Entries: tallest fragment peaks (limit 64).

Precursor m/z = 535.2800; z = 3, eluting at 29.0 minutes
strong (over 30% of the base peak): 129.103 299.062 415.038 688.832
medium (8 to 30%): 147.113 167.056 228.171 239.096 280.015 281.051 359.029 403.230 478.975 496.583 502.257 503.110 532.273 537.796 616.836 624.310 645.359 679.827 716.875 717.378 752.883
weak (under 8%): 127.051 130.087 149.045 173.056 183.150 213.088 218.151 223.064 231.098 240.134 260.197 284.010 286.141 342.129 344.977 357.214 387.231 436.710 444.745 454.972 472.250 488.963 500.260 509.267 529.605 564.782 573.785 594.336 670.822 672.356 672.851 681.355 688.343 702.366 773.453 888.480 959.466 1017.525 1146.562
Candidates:
1) VKETQ[+0.9840]EDKLEGGAAK (prob. 99%)
Formula: C67H114N18O27
Theoretical neutral mass: 1602.8101 Da
Precursor error: +5.0 ppm
Explained intensity: 51%
Protein match: Band 4.1-like protein 2 (EPB41L2, O43491)
Protein's organism: Homo sapiens
Peak assignments:
* 147.113 = y1
* 218.151 = y2
* 403.230 = y5
* 532.273 = y6
* 645.359 = y7
* 773.453 = y8
* 387.231 = y8^2
* 888.480 = y9
* 444.745 = y9^2
* 1017.525 = y10
* 509.267 = y10^2
* 1146.562 = y11
* 573.785 = y11^2
* 624.310 = y12^2
* 688.832 = y13^2
* 752.883 = y14^2
* 502.257 = y14^3
* 228.171 = b2
* 357.214 = b3
* 959.466 = b8
* 129.103 = y1-18
* 130.087 = y1-17
* 500.260 = y10-18^2
* 564.782 = y11-18^2
* 679.827 = y13-18^2
* 529.605 = prec-17^3

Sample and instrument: The sample material stems from Homo sapiens. Proteins were digested with trypsin. Fragmentation = HCD.